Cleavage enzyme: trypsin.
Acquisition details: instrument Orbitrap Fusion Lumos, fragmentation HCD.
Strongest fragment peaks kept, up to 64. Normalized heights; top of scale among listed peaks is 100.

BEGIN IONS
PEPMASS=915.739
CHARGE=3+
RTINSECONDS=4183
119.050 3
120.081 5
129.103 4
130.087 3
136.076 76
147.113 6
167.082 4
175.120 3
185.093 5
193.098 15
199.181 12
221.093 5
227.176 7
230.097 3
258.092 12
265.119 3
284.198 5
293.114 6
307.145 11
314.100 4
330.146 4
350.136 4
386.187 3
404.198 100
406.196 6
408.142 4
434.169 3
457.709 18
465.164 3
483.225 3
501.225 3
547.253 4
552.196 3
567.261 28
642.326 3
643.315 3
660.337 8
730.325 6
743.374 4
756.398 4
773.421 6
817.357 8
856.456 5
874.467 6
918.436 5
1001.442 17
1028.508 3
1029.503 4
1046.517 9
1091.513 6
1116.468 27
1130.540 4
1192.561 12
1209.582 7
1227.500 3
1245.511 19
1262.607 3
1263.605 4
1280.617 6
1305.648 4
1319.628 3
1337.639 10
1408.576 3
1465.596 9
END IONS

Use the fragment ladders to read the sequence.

The neutral mass calculated from the precursor m/z 915.739 and charge 3+ is 2744.195 Da.

The y series is read from the C-terminus and starts from water plus a proton (19.018):
y1 147.113: +128.095 = K
y2 307.145: +160.032 = C(+57.02)
y3 404.198: +97.053 = P
y4 567.261: +163.063 = Y
y5 730.325: +163.064 = Y
y6 817.357: +87.032 = S
y8 1001.442: +184.085 = tentatively P + S, order unknown
y9 1116.468: +115.026 = D
y10 1245.511: +129.043 = E
y11 1408.576: +163.065 = Y
y12 1465.596: +57.020 = G
The last y ion falls 1279.61 short of MH+, which corresponds to unidentified residues

b series read N-terminus first; origin at a proton (1.007):
b2 227.176: +226.169 = perhaps L/I + L/I
b3 284.198: +57.022 = G
b ion 660.337: +376.139 = unidentified residues
b ion 773.421: +113.084 = L/I
b ion 874.467: +101.046 = T
b ion 1046.517: +172.050 = tentatively D + G, order unknown
b ion 1209.582: +163.065 = Y
b ion 1280.617: +71.035 = A
b ion 1337.639: +57.022 = G

So far the sequence reads <gap 226.169>G<gap 376.139>LT<gap 172.050>YAGYED<gap 184.085>SYYPC[+57.0215]K, with masses in place of the unread parts. Leu and Ile weigh the same, so both are written L.

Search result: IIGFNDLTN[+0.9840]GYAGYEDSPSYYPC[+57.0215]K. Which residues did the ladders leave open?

II accounts for the 226.169 gap (calc. 226.168).
FND accounts for the 376.139 gap (calc. 376.138).
N[+0.9840]G accounts for the 172.050 gap (calc. 172.048).
SP accounts for the 184.085 gap (calc. 184.085).
Whole peptide: calculated 2744.195 Da, measured 2744.195.

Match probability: 0.95
Peak assignments: immonium F = 120.081 | y1-H2O = 129.103 | y1-NH3 = 130.087 | immonium Y = 136.076 | y1 = 147.113 | SP-H2O internal = 167.082 | SP internal = 185.093 | GY-CO internal = 193.098 | a2 = 199.181 | GY internal = 221.093 | b2 = 227.176 | PC[+57.0215]-CO internal = 230.097 | PC[+57.0215] internal = 258.092 | YE-CO internal = 265.119 | b3 = 284.198 | YE internal = 293.114 | y2 = 307.145 | GYE internal = 350.136 | y3-H2O = 386.187 | y3 = 404.198 | YED internal = 408.142 | GFND internal = 434.169 | y7(2+) = 457.709 | GYED internal = 465.164 | y8(2+) = 501.225 | y4 = 567.261 | b6-H2O = 642.326 | b6-NH3 = 643.315 | b6 = 660.337 | y5 = 730.325 | b7-NH3 = 756.398 | b7 = 773.421 | y6 = 817.357 | b8-H2O = 856.456 | b8 = 874.467 | y8 = 1001.442 | b10-H2O = 1028.508 | b10 = 1046.517 | y9 = 1116.468 | b11-NH3 = 1192.561 | b11 = 1209.582 | y10-H2O = 1227.500 | y10 = 1245.511 | b12-H2O = 1262.607 | b12-H2O 13C = 1263.605 | b12 = 1280.617 | b13-H2O = 1319.628 | b13 = 1337.639 | y11 = 1408.576 | y12 = 1465.596